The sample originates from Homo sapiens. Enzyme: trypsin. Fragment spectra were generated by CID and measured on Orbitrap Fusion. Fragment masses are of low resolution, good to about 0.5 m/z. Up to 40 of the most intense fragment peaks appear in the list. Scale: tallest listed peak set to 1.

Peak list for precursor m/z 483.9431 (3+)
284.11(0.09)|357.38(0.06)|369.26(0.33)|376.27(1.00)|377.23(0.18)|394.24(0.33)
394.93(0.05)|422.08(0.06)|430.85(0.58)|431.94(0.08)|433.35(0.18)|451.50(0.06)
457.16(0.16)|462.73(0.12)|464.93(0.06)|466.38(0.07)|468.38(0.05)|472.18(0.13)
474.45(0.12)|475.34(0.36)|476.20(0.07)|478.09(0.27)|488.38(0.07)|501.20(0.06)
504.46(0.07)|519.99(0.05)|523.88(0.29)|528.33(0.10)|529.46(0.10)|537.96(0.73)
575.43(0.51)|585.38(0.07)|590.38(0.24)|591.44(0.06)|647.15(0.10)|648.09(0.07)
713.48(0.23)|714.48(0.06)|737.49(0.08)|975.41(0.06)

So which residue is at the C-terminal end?
Lysine, i.e. K.

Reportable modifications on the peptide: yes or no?
Yes, it carries a TMT 6/10/11-plex tag on the N-terminus, oxidation on M6 and a TMT 6/10/11-plex tag on K9.

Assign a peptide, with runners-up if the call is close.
{"[+229.1629]-VQAGQM[+15.9949]DVK[+229.1629]": "very strong, 99%"}

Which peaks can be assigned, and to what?
284.11 = b4-H2O++, 357.38 = b5++, 369.26 = y4++, 376.27 = y1+, 377.23 = y1+ M+1, 430.85 = b6++, 433.35 = y5++, 457.16 = b2+, 475.34 = y2+, 476.20 = y2+ M+1, 478.09 = precursor-H2O+++, 528.33 = b3+, 537.96 = b8++, 585.38 = b4+, 590.38 = y3+, 591.44 = y3+ M+1, 713.48 = b5+, 714.48 = b5+ M+1, 737.49 = y4+, 975.41 = b7+

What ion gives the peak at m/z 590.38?
The signal at m/z 590.38 is annotated y3+: the last 3 residues (DVK), charge 1+.

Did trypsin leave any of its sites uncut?
None were missed.